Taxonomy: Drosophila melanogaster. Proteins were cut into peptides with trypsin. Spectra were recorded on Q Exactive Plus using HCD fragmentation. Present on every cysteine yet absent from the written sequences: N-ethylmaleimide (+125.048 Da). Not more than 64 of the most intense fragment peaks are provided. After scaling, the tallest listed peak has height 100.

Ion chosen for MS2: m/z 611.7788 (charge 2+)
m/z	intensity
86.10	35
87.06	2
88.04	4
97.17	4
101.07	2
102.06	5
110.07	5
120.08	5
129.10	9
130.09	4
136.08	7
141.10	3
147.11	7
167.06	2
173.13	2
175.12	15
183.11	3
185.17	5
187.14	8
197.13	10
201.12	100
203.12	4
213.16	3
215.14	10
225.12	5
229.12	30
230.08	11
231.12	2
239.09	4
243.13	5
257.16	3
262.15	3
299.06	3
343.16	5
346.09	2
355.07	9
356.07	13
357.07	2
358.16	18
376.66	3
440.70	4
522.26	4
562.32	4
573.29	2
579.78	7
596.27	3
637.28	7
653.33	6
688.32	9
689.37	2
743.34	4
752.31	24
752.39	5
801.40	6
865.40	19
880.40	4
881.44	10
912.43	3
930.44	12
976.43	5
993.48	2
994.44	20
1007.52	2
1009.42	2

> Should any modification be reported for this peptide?
Yes. The peptide carries the following: oxidation on M8.

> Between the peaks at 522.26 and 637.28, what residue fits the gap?
Gap 115.02: aspartate (D), residue mass 115.03.

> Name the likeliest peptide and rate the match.
DIEIDDDM[+15.9949]LK - very strong

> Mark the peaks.
immonium L/I (86.10); a1 (88.04); immonium E (102.06); y1-H2O (129.10); y1-NH3 (130.09); y1 (147.11); a2 (201.12); IE-CO internal (215.14); IE-H2O internal (225.12); b2 (229.12); IE internal (243.13); DDD internal (346.09); b3 (358.16); y6^2+ (376.66); y4 (522.26); y5-CH4SO (573.29); p-CH4SO^2+ (579.78); y5 (637.28); y6-CH4SO (688.32); y6 (752.31); y7-CH4SO (801.40); y7 (865.40); y8-CH4SO (930.44); y8-H2O (976.43); y8 (994.44)

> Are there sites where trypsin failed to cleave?
Count: 0.

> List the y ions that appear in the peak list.
y1, y4, y5, y6, y7 and y8.

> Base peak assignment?
For m/z 201.12, the assignment is a2: the first 2 residues (DI), charge 1+, minus CO.